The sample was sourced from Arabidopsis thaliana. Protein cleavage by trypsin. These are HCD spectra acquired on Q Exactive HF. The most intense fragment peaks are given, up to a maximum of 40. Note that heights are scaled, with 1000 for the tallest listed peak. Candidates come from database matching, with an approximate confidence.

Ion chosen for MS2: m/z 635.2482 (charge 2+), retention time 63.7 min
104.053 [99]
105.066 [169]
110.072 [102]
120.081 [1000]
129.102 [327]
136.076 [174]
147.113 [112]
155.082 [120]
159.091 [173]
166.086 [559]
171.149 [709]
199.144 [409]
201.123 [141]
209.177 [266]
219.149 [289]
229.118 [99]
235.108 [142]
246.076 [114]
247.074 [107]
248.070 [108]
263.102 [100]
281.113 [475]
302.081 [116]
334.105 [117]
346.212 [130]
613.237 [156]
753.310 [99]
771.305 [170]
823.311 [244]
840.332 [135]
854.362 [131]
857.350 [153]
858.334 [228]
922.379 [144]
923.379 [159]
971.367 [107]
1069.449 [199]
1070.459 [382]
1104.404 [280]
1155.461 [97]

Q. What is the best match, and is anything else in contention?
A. SC(+57.02)DLHGTSMDF
P(correct): 0.99
Runners-up: none close

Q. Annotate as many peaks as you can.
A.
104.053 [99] imm M
105.066 [169] none
110.072 [102] imm H
120.081 [1000] imm F
129.102 [327] none
136.076 [174] none
147.113 [112] none
155.082 [120] none
159.091 [173] none
166.086 [559] y1
171.149 [709] none
199.144 [409] none
201.123 [141] DL-CO internal
209.177 [266] none
219.149 [289] none
229.118 [99] DL internal
235.108 [142] none
246.076 [114] none
247.074 [107] MD internal
248.070 [108] b2
263.102 [100] y2-H2O
281.113 [475] y2
302.081 [116] none
334.105 [117] SMD internal
346.212 [130] none
613.237 [156] b5
753.310 [99] b7-H2O
771.305 [170] b7
823.311 [244] none
840.332 [135] b8-H2O
854.362 [131] none
857.350 [153] none
858.334 [228] b8
922.379 [144] none
923.379 [159] none
971.367 [107] b9-H2O
1069.449 [199] none
1070.459 [382] none
1104.404 [280] b10
1155.461 [97] none
Likely also present: VVFVDEDDMAK, charge 2, m/z 634.30; its peaks: 147.11 -> y1, 199.14 -> b2, 346.21 -> b3, 823.31 -> y7, 922.38 -> y8, 1069.45 -> y9